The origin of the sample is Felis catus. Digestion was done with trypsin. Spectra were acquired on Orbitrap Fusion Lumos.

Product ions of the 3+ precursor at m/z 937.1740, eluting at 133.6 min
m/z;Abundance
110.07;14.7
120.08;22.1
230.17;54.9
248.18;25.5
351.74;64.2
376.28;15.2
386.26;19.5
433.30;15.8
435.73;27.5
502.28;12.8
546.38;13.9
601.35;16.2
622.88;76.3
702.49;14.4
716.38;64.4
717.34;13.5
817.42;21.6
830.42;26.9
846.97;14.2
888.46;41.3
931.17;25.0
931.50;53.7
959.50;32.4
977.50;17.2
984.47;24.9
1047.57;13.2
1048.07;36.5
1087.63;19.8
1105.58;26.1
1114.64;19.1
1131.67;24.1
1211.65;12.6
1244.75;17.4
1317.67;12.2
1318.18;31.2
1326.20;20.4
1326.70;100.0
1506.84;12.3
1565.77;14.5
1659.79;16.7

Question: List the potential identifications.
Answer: (+229.16)-GTGGVDTAATGSVFDISNLDRLGK(+229.16) (confident, 99%)

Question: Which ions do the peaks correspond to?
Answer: 376.28 is y1; 433.30 is y2; 546.38 is y3; 702.49 is y4; 351.74 is y4++; 1131.67 is y8; 1244.75 is y9; 622.88 is y9++; 1506.84 is y11; 846.97 is y13++; 1047.57 is y18++; 1211.65 is y22++; 502.28 is b4; 601.35 is b5; 716.38 is b6; 817.42 is b7; 888.46 is b8; 959.50 is b9; 1565.77 is b15; 1114.64 is y8-NH3; 931.17 is parent-H2O+++; 931.50 is parent-NH3+++; 120.08 is F immonium; 230.17 is cleaved tag

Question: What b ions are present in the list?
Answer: b4, b5, b6, b7, b8, b9 and b15.

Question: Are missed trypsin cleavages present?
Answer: Uncut after R21; total 1.